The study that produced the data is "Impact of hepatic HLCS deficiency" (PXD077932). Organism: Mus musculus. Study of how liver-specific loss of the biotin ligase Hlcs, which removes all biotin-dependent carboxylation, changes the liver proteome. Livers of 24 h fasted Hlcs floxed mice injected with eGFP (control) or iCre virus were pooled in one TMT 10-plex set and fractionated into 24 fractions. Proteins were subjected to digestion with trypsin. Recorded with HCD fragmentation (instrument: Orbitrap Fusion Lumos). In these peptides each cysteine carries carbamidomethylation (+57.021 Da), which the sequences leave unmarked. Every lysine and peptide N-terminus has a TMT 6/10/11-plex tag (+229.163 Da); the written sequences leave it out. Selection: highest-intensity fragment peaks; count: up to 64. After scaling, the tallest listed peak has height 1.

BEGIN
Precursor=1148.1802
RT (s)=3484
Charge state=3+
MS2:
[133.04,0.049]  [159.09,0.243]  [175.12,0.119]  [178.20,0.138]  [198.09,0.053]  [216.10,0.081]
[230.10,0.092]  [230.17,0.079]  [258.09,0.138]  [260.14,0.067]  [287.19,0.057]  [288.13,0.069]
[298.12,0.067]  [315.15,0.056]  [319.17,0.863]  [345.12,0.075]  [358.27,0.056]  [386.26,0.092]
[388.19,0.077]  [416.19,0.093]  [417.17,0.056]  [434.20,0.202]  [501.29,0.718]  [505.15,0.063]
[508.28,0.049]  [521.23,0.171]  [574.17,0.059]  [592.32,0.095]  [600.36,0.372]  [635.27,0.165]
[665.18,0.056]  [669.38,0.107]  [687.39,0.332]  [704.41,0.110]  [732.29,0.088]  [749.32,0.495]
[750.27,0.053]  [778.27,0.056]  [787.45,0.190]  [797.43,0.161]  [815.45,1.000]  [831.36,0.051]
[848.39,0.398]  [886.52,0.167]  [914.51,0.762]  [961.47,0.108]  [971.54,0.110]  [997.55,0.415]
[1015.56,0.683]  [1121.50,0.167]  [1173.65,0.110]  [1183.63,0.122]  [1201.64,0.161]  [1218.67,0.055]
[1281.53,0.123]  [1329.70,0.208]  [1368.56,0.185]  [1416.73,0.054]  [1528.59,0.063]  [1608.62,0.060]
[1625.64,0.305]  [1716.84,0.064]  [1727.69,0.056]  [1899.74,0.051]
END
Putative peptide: GVDVSQVTWQSQGDTPCSCCIVNNSN[+0.9840]GSR
Posterior probability: 99%
Chemical formula: C135[13C]4H221N42[15N]O53S3; Calculated mass: 3441.5187 Da; Precursor error: +0.0 ppm; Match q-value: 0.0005; Protein match: Ketohexokinase (Khk, P97328); Measured neutral mass: 3441.519 Da
Fragment ions: 133.04 is Imm-C(cam), 159.09 is Imm-W, 175.12 is y1, 198.09 is internal SQ-H2O, 216.10 is internal SQ, 230.10 is internal PC-CO, 230.17 is whole tag, 258.09 is internal PC, 260.14 is internal TW-CO, 287.19 is b1, 288.13 is internal TW, 315.15 is internal WQ, 319.17 is y3, 345.12 is internal PCS, 358.27 is a2, 386.26 is b2, 416.19 is y4-H2O, 417.17 is y4-NH3, 434.20 is y4, 501.29 is b3, 505.15 is internal PCSC, 521.23 is y5, 600.36 is b4, 635.27 is y6, 665.18 is internal PCSCC, 669.38 is b5-H2O, 687.39 is b5, 732.29 is y7-NH3, 749.32 is y7, 778.27 is internal PCSCCI, 787.45 is a6, 797.43 is b6-H2O, 815.45 is b6, 831.36 is y8-NH3, 848.39 is y8, 886.52 is a7, 914.51 is b7, 961.47 is y9, 997.55 is b8-H2O, 1015.56 is b8, 1121.50 is y10, 1173.65 is a9, 1183.63 is b9-H2O, 1201.64 is b9, 1281.53 is y11, 1329.70 is b10, 1368.56 is y12, 1416.73 is b11, 1528.59 is y13, 1608.62 is y14-NH3, 1625.64 is y14, 1716.84 is b14